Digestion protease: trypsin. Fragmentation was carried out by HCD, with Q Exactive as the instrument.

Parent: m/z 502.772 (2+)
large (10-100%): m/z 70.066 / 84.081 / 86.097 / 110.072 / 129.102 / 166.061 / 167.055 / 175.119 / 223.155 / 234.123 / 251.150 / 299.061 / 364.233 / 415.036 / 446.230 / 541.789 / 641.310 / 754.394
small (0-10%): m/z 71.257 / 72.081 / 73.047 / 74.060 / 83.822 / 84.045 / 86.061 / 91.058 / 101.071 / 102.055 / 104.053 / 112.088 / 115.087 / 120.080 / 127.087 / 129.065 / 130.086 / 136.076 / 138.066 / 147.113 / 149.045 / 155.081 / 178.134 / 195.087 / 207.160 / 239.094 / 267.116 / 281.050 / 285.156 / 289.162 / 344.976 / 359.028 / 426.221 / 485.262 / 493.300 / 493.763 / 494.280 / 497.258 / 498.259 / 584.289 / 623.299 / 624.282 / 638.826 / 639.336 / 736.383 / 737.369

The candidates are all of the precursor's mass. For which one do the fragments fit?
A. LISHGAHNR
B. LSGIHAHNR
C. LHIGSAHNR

C, which is LHIGSAHNR.

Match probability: 99%
Fragment assignments:
175.119,y1
289.162,y2
426.221,y3
497.258,y4
584.289,y5
641.310,y6
754.394,y7
446.230,y8^2
251.150,b2
364.233,b3
623.299,y6-H2O
624.282,y6-NH3
736.383,y7-H2O
737.369,y7-NH3
223.155,a2
493.763,p-H2O^2
86.097,imm(L/I)
110.072,imm(H)
112.088,imm(R-NH3)